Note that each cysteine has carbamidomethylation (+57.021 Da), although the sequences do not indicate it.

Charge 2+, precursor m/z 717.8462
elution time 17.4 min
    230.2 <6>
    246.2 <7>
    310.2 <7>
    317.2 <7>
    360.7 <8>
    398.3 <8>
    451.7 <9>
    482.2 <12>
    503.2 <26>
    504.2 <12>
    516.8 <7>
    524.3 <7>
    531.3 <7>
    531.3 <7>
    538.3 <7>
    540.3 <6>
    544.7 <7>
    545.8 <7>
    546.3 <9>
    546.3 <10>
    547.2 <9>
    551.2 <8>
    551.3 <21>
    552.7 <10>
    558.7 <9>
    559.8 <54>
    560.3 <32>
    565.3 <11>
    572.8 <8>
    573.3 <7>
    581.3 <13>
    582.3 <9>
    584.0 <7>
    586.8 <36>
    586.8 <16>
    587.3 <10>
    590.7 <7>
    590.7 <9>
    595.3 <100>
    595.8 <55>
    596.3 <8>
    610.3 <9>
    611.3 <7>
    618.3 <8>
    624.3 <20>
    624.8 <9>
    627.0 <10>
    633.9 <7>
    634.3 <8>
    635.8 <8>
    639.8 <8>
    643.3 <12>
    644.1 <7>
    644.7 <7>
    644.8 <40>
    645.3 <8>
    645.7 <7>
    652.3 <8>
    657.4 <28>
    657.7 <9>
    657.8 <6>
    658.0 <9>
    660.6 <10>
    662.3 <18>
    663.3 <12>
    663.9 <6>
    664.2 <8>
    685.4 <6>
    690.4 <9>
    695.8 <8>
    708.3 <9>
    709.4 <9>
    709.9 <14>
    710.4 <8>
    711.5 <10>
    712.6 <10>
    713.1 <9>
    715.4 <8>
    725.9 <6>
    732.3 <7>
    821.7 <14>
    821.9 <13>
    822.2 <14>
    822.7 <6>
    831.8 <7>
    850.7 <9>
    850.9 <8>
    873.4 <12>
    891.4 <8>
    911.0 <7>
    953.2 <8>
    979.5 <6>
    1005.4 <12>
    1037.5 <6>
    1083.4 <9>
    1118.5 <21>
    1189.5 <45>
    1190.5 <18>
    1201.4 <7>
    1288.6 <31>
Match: TCSGEKEVNLAVQ (almost certain, 99%)
Modified residues: only the fixed ones
Chemical formula: C58H99N17O23S
Intensity explained: 32%
Species: Homo sapiens
Neutral mass: 1433.678 Da
Marked peaks: 246.2 y2 | 317.2 y3 | 643.3 y6 | 587.3 y11²⁺ | 891.4 b8 | 1005.4 b9 | 503.2 b9²⁺ | 1118.5 b10 | 559.8 b10²⁺ | 1189.5 b11 | 595.3 b11²⁺ | 1288.6 b12 | 644.8 b12²⁺ | 645.3 b6-H2O | 873.4 b8-H2O | 1190.5 b11 13C

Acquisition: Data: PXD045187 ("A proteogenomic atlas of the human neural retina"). Origin (species): Homo sapiens. Experimental condition: material: neural retina; clinical group: healthy (no visual impairment). Cleaved with chymotrypsin. MS used: timsTOF Pro 2. Fragment tolerance: 0.5 m/z.